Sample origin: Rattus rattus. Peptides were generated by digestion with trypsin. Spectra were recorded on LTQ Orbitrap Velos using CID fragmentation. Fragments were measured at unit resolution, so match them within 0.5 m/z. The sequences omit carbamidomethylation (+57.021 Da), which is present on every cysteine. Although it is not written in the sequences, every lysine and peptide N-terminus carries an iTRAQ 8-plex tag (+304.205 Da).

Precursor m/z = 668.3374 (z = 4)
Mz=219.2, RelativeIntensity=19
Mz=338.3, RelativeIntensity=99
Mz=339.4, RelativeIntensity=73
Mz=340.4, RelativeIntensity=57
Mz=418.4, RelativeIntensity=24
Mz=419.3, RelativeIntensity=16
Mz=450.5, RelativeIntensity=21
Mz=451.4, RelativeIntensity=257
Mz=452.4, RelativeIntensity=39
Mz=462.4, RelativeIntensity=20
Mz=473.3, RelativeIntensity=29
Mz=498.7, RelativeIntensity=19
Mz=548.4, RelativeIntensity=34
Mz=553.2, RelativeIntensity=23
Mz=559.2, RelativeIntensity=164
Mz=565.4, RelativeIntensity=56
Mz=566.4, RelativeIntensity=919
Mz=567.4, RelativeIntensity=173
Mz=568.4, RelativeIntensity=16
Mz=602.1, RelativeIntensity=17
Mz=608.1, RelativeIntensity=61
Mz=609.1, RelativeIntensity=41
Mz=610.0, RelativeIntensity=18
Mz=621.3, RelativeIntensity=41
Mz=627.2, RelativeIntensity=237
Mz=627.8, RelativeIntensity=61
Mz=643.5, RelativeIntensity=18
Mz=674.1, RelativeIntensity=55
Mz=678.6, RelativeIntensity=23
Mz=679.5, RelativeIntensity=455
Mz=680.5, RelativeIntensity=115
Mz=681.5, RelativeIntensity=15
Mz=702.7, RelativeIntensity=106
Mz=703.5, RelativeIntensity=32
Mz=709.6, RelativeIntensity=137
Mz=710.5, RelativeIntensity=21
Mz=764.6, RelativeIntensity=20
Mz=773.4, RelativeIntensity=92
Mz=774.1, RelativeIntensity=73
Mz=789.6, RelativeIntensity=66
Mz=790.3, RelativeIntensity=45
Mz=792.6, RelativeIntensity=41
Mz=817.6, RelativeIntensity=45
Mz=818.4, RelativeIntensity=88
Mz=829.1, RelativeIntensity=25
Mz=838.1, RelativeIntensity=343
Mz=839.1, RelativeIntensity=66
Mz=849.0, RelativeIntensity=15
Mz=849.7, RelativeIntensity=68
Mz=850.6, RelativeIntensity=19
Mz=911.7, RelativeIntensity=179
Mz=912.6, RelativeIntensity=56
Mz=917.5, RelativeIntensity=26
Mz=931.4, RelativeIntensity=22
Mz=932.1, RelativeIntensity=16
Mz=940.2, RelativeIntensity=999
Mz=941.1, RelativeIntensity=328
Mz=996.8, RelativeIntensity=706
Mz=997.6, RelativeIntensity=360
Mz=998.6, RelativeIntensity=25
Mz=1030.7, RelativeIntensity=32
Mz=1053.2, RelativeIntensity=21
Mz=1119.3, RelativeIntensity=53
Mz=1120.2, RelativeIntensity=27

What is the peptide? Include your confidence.
  DRYM[+15.9949]SPM[+15.9949]EAQEFGILDK (confidence 0.99)

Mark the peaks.
451.4: y1; 566.4: y2; 679.5: y3; 792.6: y4; 674.1: b8++; 709.6: b9++; 773.4: b10++; 838.1: b11++; 911.7: b12++; 940.2: b13++; 1053.2: b15++; 996.8: y6 or b14++; 452.4: y1 isotope; 567.4: y2 isotope; 680.5: y3 isotope

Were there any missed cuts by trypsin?
Missed after R2; count 1.